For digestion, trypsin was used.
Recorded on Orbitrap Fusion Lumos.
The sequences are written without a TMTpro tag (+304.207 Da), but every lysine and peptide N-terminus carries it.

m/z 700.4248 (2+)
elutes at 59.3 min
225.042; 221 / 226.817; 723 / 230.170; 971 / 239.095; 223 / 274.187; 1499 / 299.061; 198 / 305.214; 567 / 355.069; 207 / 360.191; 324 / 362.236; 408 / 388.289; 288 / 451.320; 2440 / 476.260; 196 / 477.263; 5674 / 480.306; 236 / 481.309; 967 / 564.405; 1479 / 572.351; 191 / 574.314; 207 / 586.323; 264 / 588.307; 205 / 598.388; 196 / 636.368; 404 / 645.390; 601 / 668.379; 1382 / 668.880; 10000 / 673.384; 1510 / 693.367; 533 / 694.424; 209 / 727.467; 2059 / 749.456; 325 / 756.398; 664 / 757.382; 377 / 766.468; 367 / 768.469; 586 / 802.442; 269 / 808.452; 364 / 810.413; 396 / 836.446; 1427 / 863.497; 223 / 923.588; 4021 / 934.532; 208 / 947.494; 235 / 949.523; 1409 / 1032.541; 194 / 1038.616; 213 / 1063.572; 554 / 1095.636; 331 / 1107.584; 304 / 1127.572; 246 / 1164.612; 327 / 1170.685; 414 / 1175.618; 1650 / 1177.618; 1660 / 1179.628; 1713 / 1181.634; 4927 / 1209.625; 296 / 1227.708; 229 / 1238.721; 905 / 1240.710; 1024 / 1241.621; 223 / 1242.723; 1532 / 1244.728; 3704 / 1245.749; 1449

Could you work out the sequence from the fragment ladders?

The precursor ion at m/z 700.4248 carries charge 2+, so its neutral mass is 1398.835 Da.

The y ladder begins at 19.018 (water plus a proton) and is read from the C-terminus:
y1 451.320: +432.302 = K(+304.21)
y2 564.405: +113.085 = L/I
y3 727.467: +163.062 = Y
y5 923.588: +196.121 = maybe P + V; order not shown
y6 1038.616: +115.028 = D
Subtracting the last y ion from MH+: 361.23 = G with the terminal +304.21

b ions, from the N-terminus, starting at a proton (1.007):
b1 362.236: +361.229 = G with the terminal +304.21
b2 477.263: +115.027 = D
b3 574.314: +97.051 = P
b4 673.384: +99.070 = V
b5 836.446: +163.062 = Y
b6 949.523: +113.077 = L/I
Between the last b ion and the whole peptide (MH+ - H2O): 432.31 = K(+304.21)

The peptide that matches is GDPVYLK, with a calculated mass of 1398.837 Da. Telling L from I takes more than these masses.

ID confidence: very high
Assignments: whole tag = 305.214, int. PVY = 360.191, b1 = 362.236, y1 = 451.320, b2 = 477.263, y2 = 564.405, b3 = 574.314, a4 = 645.390, b4 = 673.384, y3 = 727.467, a5 = 808.452, b5 = 836.446, y5 = 923.588, b6 = 949.523, y6 = 1038.616